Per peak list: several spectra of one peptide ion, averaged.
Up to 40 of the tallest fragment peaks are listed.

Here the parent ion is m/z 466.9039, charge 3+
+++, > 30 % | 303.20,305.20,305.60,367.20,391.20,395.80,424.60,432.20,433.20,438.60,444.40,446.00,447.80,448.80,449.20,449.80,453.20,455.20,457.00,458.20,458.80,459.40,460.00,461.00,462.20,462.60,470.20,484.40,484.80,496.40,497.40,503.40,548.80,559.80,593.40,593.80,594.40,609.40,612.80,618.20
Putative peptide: RPELLGDDAEQR - almost certain
Modified residues: none | Bonds covered: 7 of 11
Peak assignments: y2+ +QR at 303.20 | y3+ +E at 432.20 | y4+ +A at 503.40 | y5+ +D at 618.20 | y6++ +D at 367.20 | y7++ +G at 395.80 | b4+ at 496.40 | b5+ +L at 609.40 | b7++ +GD at 391.20 | b8++ +D at 448.80 | b9++ +A at 484.40 | b10++ +E at 548.80

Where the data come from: Source organism: Danio rerio. Fragmentation mode: CID. Expect fragment mass errors of up to 0.5 m/z.